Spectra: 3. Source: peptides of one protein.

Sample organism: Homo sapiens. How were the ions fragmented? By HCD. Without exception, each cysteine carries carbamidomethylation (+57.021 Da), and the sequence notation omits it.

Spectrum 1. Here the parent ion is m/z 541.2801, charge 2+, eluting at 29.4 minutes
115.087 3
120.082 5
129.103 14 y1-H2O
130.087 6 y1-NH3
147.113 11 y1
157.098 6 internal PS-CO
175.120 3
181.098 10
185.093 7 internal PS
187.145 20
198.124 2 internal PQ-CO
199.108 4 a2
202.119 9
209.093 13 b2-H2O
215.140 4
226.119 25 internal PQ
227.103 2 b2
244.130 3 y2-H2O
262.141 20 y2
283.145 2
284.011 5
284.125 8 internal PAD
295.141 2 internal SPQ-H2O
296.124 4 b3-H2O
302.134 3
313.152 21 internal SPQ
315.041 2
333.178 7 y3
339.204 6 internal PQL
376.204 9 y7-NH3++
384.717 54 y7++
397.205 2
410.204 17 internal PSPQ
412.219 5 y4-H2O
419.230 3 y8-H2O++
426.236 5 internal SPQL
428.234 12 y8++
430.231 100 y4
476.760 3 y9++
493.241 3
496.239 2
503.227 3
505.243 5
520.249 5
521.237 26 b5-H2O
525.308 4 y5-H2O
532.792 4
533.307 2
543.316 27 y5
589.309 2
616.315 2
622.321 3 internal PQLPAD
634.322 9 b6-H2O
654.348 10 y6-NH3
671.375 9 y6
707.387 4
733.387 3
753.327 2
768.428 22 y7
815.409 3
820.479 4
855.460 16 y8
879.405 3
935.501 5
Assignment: EPSPQLPADK [0.99]

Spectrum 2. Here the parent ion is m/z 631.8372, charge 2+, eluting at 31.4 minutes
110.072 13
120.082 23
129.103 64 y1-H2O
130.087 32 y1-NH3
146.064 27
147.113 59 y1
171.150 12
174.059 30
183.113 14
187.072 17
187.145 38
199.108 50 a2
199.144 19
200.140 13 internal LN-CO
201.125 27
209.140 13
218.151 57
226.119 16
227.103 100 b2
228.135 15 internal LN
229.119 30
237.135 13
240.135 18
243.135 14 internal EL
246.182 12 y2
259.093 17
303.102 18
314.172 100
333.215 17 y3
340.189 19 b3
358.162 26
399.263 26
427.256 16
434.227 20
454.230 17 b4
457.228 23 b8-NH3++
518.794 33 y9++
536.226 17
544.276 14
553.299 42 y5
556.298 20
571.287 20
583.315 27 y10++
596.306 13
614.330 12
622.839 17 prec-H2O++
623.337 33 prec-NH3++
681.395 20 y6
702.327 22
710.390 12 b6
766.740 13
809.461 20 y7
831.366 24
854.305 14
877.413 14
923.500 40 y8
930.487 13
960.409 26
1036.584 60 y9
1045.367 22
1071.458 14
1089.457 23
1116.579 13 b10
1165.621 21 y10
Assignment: PELNQKGYSVK [0.99]

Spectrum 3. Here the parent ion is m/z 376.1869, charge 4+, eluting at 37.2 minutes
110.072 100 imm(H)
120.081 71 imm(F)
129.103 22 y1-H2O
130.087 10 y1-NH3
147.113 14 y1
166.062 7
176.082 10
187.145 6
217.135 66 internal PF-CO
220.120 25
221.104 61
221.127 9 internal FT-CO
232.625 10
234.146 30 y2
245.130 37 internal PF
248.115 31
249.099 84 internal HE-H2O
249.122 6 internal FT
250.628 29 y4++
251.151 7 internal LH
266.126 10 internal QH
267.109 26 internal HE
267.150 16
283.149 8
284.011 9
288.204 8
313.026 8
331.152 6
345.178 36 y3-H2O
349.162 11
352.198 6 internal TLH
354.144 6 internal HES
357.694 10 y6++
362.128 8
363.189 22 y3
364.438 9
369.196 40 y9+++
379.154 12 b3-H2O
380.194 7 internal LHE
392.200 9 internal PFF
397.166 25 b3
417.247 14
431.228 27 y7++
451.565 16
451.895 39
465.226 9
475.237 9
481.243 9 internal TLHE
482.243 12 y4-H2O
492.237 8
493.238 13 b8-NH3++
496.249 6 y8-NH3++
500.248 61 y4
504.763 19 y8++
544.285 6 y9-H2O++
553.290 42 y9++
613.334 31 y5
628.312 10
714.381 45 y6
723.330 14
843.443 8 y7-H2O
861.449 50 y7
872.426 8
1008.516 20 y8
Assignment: MQHPFFTLHESK [0.99]

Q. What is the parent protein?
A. Dual specificity mitogen-activated protein kinase kinase 6 (MAP2K6, P52564).

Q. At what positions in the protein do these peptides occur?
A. PELNQKGYSVK (227-237), EPSPQLPADK (273-282), MQHPFFTLHESK (309-320).

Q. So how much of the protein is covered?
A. The peptides cover 33 of the 334 residues, i.e. 10%.